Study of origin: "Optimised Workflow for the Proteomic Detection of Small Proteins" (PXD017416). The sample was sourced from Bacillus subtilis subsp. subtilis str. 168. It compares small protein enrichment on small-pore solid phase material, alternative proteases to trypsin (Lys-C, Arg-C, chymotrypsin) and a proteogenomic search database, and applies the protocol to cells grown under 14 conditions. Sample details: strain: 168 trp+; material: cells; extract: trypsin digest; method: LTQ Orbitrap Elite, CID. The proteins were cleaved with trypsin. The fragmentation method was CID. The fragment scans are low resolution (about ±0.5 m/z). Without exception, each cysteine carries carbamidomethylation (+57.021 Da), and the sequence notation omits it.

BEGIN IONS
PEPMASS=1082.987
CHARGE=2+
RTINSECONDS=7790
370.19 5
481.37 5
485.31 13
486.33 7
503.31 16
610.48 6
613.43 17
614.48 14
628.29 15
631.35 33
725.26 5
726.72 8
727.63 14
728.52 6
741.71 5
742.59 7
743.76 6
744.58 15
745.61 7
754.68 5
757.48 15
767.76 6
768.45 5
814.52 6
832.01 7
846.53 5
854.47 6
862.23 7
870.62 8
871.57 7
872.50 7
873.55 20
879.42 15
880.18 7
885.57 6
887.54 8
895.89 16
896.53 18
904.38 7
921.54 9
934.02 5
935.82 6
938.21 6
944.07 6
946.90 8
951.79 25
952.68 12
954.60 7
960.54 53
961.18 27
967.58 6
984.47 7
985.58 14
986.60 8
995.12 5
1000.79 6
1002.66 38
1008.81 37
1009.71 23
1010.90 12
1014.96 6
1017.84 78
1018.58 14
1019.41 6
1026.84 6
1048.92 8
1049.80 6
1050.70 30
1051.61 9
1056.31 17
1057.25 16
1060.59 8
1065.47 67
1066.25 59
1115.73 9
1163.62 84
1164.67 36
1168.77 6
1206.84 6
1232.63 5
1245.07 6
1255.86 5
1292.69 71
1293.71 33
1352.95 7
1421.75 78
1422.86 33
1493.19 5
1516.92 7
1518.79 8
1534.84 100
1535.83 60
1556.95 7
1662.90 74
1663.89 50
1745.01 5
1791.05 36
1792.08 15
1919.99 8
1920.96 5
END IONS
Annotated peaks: 503.31 -> y4; 631.35 -> y5; 744.58 -> y6; 873.55 -> y7; 1002.66 -> y8; 1115.73 -> y9; 944.07 -> y15 2+; 921.54 -> b7; 1050.70 -> b8; 1163.62 -> b9; 1292.69 -> b10; 1421.75 -> b11; 1534.84 -> b12; 1662.90 -> b13; 1791.05 -> b14; 1919.99 -> b15; 960.54 -> b15 2+; 1017.84 -> b16 2+; 485.31 -> y4-H2O; 613.43 -> y5-H2O; 985.58 -> y8-NH3; 904.38 -> b7-NH3; 1516.92 -> b12-H2O; 481.37 -> a4; 628.29 -> a5; 745.61 -> y6 isotope; 986.60 -> y8-NH3 isotope; 1051.61 -> b8 isotope; 1164.67 -> b9 isotope; 1293.71 -> b10 isotope; 1422.86 -> b11 isotope; 1535.83 -> b12 isotope; 1663.89 -> b13 isotope; 1792.08 -> b14 isotope; 1920.96 -> b15 isotope
First choice: DYETFHQEIEELQQENL, probability 0.99
Modifications: none
Molecular formula: C94H137N23O36
Monoisotopic mass: 2163.9597 Da
Share of listed intensity explained: 61%
Cleavages seen: 11 of 16
Protein: Cell cycle protein GpsB (gpsB, P0CI74)
Location: 40-56
Measured neutral mass: 2163.959 Da
Specificity: one end was not made by the enzyme